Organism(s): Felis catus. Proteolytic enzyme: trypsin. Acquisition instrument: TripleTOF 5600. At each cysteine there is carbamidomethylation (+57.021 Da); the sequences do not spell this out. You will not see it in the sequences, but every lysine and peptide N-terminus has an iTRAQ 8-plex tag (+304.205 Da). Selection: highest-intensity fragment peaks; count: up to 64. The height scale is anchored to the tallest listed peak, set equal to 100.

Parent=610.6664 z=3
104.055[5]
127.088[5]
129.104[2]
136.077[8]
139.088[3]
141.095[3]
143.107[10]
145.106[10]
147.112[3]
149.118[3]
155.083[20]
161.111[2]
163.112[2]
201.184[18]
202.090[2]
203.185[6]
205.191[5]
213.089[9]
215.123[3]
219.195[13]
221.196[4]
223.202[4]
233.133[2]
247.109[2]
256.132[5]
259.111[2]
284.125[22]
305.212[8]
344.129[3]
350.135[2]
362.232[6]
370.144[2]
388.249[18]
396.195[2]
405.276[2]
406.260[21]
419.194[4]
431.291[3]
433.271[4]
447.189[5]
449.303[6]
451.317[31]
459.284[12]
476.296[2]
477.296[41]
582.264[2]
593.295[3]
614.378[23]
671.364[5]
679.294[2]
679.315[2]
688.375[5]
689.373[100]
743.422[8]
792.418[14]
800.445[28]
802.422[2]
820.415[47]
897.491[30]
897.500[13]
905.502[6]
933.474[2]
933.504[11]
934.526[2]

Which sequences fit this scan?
{"TAPDMIPGEYK": "confident, 99%"}

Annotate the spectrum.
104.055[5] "unknown"
127.088[5] "unknown"
129.104[2] "unknown"
136.077[8] "imm Y"
139.088[3] "unknown"
141.095[3] "unknown"
143.107[10] "unknown"
145.106[10] "unknown"
147.112[3] "unknown"
149.118[3] "unknown"
155.083[20] "unknown"
161.111[2] "unknown"
163.112[2] "unknown"
201.184[18] "unknown"
202.090[2] "unknown"
203.185[6] "unknown"
205.191[5] "unknown"
213.089[9] "unknown"
215.123[3] "unknown"
219.195[13] "unknown"
221.196[4] "unknown"
223.202[4] "unknown"
233.133[2] "unknown"
247.109[2] "unknown"
256.132[5] "unknown"
259.111[2] "unknown"
284.125[22] "int. APD"
305.212[8] "whole tag"
344.129[3] "int. PDM"
350.135[2] "int. GEY"
362.232[6] "unknown"
370.144[2] "unknown"
388.249[18] "unknown"
396.195[2] "unknown"
405.276[2] "unknown"
406.260[21] "b_1"
419.194[4] "unknown"
431.291[3] "unknown"
433.271[4] "unknown"
447.189[5] "int. PGEY"
449.303[6] "a_2"
451.317[31] "y_1"
459.284[12] "b_2-H2O"
476.296[2] "unknown"
477.296[41] "b_2"
582.264[2] "unknown"
593.295[3] "unknown"
614.378[23] "y_2"
671.364[5] "b_4-H2O"
679.294[2] "unknown"
679.315[2] "unknown"
688.375[5] "unknown"
689.373[100] "b_4"
743.422[8] "y_3"
792.418[14] "a_5"
800.445[28] "y_4"
802.422[2] "unknown"
820.415[47] "b_5"
897.491[30] "unknown"
897.500[13] "y_5"
905.502[6] "a_6"
933.474[2] "unknown"
933.504[11] "b_6"
934.526[2] "unknown"

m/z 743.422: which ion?
m/z 743.422 is due to y_3, that is, the last 3 residues (EYK), charge 1+.

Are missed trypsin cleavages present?
No, none.

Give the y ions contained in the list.
y1, y2, y3, y4 and y5.